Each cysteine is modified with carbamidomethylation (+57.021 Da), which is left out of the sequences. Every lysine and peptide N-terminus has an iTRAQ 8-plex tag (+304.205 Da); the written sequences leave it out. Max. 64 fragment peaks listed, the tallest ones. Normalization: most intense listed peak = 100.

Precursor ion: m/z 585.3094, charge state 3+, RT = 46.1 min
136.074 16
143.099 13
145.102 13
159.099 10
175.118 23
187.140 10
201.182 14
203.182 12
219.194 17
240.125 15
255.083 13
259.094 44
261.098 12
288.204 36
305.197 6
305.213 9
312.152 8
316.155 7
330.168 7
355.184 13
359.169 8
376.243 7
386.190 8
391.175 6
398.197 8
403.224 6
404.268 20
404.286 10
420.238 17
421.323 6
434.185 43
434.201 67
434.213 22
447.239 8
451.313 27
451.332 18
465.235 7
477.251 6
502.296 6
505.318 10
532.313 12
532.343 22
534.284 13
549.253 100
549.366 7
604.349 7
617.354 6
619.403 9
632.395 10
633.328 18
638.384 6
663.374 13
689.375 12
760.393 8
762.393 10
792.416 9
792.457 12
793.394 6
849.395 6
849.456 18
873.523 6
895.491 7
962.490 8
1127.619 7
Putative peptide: VQMEISEVMDIR
Confidence: 99%
Formula: C67[13C]7H128N19[15N]O24S2 | Theoretical neutral mass: 1752.9057 Da | Explained intensity: 18% | Measured neutral mass: 1752.906 Da | Residues whose order the peaks leave open: V8-M9
Peak annotations: 175.118 y1 | 288.204 y2 | 305.213 cleaved tag | 403.224 y3 | 404.286 b1 | 532.343 b2 | 633.328 y5 | 663.374 b3 | 762.393 y6 | 792.416 b4 | 849.395 y7 | 962.490 y8

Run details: Species: Arachis hypogaea. Recorded for this sample: run type: fraction series; material: shell; extract: high-pH reversed-phase peptide fraction; itraq channels: mixed treatment conditions. Digest: trypsin. Recorded on TripleTOF 5600.